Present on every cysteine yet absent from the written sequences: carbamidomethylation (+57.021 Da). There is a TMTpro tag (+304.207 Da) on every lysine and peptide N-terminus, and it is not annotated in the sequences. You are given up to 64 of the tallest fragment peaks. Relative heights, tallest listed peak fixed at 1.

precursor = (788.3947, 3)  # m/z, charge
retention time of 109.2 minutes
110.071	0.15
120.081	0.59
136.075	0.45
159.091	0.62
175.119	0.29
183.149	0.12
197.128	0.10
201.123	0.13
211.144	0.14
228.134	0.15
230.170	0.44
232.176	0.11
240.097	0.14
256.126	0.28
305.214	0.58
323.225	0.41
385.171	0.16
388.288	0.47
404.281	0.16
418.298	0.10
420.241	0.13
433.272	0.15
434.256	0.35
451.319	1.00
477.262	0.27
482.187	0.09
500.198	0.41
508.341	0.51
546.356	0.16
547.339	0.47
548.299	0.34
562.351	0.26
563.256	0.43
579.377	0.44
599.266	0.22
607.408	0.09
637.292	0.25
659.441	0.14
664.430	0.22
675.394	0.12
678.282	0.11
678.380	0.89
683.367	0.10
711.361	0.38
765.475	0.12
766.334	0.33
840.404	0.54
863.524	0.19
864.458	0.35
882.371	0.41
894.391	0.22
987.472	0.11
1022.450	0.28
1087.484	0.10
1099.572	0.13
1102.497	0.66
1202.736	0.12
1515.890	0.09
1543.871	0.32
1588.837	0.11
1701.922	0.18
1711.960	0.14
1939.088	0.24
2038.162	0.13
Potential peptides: {"EKEEEEVGFDWSDR": "favoured"}
Peak identities:
- Imm-F, 120.081
- Imm-W, 159.091
- y1, 175.119
- intact tag, 305.214
- b1, 434.256
- y4, 563.256
- y5, 678.282
- y7, 882.371

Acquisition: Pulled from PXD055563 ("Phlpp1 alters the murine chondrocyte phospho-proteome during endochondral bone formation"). In terms of species, the sample is from Mus musculus. Peptides were generated by digestion with trypsin. Instrument for these spectra: Orbitrap Fusion Lumos.